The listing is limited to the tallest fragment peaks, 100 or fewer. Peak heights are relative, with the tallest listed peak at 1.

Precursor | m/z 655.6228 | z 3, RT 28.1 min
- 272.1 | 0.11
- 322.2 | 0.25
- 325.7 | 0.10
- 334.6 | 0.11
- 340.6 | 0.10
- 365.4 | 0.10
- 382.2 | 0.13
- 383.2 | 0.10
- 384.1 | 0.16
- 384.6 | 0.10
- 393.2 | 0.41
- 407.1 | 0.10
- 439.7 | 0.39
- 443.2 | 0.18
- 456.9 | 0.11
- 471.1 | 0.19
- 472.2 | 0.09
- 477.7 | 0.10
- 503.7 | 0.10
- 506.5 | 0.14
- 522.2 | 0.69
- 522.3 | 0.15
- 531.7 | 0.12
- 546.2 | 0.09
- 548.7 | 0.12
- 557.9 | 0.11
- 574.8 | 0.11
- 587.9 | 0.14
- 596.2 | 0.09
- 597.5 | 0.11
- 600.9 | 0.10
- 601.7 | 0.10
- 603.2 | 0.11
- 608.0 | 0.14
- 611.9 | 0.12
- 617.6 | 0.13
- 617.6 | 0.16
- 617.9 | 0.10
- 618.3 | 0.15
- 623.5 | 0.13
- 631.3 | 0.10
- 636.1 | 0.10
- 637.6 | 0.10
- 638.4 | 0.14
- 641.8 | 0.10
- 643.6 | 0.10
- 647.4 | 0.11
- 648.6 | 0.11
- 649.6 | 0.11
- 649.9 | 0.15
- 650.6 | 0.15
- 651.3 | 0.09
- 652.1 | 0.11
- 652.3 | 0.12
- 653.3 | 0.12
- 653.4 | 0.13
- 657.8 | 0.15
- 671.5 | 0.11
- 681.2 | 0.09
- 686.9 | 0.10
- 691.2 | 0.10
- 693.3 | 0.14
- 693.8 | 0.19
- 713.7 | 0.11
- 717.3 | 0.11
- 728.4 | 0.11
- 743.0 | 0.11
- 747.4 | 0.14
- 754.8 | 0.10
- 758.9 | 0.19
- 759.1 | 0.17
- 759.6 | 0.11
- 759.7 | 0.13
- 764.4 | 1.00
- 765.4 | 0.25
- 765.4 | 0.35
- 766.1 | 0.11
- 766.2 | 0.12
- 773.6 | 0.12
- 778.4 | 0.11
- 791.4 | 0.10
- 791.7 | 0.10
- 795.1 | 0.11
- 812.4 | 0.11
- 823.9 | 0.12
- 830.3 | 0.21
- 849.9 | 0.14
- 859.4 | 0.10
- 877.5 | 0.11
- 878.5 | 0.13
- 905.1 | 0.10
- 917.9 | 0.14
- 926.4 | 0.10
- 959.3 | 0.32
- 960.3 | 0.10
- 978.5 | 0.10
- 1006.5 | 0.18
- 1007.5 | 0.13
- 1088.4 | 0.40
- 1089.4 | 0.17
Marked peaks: 322.2: y(2) | 384.1: b(3) | 393.2: y(3) | 439.7: y(6)^2 | 503.7: y(7)^2 | 522.2: y(4) | 747.4: y(5)-17 | 764.4: y(5) | 765.4: y(5) iso1 | 791.7: y(12)^2 | 830.3: b(7) | 877.5: y(6) | 959.3: b(8) | 960.3: b(8) iso1 | 1006.5: y(7) | 1007.5: y(7) iso1 | 1088.4: b(9) | 1089.4: b(9) iso1
Best hit: MHDTDTEEEIK(+114.04)EAFR (confident, 99%)
PTMs: a diglycine remnant of ubiquitin on K11
Chemical formula: C81H125N23O32S
Monoisotopic mass: 1963.8582 Da
Matched intensity: 34%
Backbone bonds with an ion: 8 of 14
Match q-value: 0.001
Protein: Calmodulin (P11118)
Protein positions: 77-91
Measured neutral mass: 1963.847 Da
Residues whose order the peaks leave open: M1-D3, T4-E7, F14-R15

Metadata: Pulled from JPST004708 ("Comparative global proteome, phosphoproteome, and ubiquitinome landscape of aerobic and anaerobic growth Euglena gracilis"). The sample material stems from Euglena gracilis. Conditions of this sample: strain: NIES-48; material: cells; treatment: aerobic; medium: nitrogen-free modified Cramer-Myers medium pH 3.5; extract: K-epsilon-GG ubiquitin remnant peptide enrichment; method: timsTOF HT, 60 min gradient, DDA. Protease for the digest: trypsin. Low-resolution MS/MS; allow 0.5 m/z on fragment masses.